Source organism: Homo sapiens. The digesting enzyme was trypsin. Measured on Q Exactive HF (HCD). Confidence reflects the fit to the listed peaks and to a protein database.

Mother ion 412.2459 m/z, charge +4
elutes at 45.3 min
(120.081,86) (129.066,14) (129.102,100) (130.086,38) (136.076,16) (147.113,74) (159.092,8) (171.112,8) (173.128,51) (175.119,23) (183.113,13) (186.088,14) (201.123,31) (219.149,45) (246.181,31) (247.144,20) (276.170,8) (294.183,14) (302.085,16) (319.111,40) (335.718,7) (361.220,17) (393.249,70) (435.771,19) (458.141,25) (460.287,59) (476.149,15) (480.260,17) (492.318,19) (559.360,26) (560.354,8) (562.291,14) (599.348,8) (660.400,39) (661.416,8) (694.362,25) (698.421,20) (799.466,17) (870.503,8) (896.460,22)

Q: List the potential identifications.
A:
#1 KNKDIVTVANAVFVK, 99%

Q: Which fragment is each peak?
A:
imm. F 120.081
y1-H2O 129.102
y1-NH3 130.086
y1 147.113
y2 246.181
y3 393.249
y4 492.318
b5 599.348
b6 698.421
b7 799.466

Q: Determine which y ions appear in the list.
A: y1, y2, y3 and y4.

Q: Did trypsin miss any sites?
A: 2 (after K1 and K3).